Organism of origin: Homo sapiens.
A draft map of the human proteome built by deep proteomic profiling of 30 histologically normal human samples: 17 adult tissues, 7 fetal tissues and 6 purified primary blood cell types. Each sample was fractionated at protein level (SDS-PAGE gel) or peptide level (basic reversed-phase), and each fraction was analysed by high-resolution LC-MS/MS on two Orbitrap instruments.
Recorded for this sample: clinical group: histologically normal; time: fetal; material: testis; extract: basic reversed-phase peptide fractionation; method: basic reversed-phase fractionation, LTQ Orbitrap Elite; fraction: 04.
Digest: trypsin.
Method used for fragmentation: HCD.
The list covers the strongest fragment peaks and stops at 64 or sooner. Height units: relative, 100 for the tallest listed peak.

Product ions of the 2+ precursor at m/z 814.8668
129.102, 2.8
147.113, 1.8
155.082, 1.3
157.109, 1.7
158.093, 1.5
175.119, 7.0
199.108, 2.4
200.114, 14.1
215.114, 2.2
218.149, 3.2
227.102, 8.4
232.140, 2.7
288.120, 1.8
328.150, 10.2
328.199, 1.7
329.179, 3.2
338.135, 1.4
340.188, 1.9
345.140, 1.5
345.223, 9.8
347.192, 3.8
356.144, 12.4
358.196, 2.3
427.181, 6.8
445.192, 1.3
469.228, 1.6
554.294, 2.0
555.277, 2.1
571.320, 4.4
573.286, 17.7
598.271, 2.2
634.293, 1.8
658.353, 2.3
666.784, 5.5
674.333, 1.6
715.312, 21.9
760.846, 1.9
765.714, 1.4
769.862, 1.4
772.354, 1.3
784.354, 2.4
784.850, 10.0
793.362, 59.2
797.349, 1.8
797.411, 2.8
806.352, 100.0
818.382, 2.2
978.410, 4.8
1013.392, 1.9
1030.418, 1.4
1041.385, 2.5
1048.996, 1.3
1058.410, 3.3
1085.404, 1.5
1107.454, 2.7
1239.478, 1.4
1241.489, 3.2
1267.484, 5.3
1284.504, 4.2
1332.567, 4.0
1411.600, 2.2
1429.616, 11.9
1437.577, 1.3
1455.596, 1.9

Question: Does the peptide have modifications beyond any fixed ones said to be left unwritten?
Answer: Yes, specifically carbamylation on the N-terminus, carbamidomethylation on C6 and carbamidomethylation on C7.

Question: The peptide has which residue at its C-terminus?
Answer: That is arginine (R).

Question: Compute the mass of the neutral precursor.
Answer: 1627.719 Da, i.e. (m/z − 1.00728) × 2.

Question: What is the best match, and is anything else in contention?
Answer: [Carbamyl]-RPPQEC[Carbamidomethyl]C[Carbamidomethyl]SPELGR
Match confidence: 0.99

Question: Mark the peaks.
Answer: 157.109 is y1-18; 158.093 is y1-17; 175.119 is y1; 199.108 is internal-PE-28; 200.114 is b1; 215.114 is y2-17; 227.102 is internal-PE; 232.140 is y2; 328.199 is y3-17; 340.188 is internal-PEL; 345.223 is y3; 554.294 is y5-17; 571.320 is y5; 634.293 is b5-17; 658.353 is y6; 666.784 is y11^2; 715.312 is y12^2; 806.352 is precursor-17^2; 818.382 is y7; 978.410 is y8; 1030.418 is a8; 1041.385 is b8-17; 1058.410 is b8; 1107.454 is y9; 1267.484 is b10-17; 1284.504 is b10; 1332.567 is y11; 1411.600 is y12-18; 1429.616 is y12; 1437.577 is b12-17

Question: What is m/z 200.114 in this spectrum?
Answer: Peak m/z 200.114 -> b1: the first residue (R), charge 1+.